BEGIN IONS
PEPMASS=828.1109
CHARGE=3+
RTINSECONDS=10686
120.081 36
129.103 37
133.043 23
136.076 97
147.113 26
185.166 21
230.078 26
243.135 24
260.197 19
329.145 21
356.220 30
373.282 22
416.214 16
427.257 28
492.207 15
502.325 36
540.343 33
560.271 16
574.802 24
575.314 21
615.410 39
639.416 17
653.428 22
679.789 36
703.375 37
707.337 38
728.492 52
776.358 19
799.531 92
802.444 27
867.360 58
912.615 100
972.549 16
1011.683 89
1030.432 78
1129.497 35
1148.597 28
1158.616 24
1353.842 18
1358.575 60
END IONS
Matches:
1. KSEASGFC(cam)YVNDIVLAILELLK (very strong)
PTMs: carbamidomethylation on C8
Elemental formula: C113H184N26O34S
Error: -3.2 ppm
Share of listed intensity explained: 80%
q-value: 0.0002
Observed mass: 2481.311 Da
Order taken from the database: K1-A4, S5-G6, N11-D12
What each peak is: 147.113 -> y1 +K, 260.197 -> y2 +L, 373.282 -> y3 +L, 502.325 -> y4 +E, 615.410 -> y5 +L, 728.492 -> y6 +I, 799.531 -> y7 +A, 912.615 -> y8 +L, 1011.683 -> y9 +V, 1353.842 -> y12 +NDI, 416.214 -> b4, 560.271 -> b6 +SG, 707.337 -> b7 +F, 867.360 -> b8 +C(cam), 1030.432 -> b9 +Y, 1129.497 -> b10 +V, 1358.575 -> b12 +ND, 679.789 -> b12²⁺, 129.103 -> y1-H2O, 230.078 -> int ND, 243.135 -> int LE, 329.145 -> int VND, 356.220 -> int ILE, 427.257 -> int AILE, 492.207 -> int YVND, 120.081 -> F immonium, 133.043 -> C(cam) immonium, 136.076 -> Y immonium

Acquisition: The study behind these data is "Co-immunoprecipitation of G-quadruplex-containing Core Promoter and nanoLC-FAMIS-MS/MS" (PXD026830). Species sampled: Homo sapiens. Experimental condition: strain: HEK293T; material: nuclear extract; extract: pull-down with biotinylated G4-containing core promoter DNA; treatment: TMPyP4; dose: 20 µM. Proteins were cut into peptides with trypsin. Data were collected with HCD fragmentation on Orbitrap Exploris 480.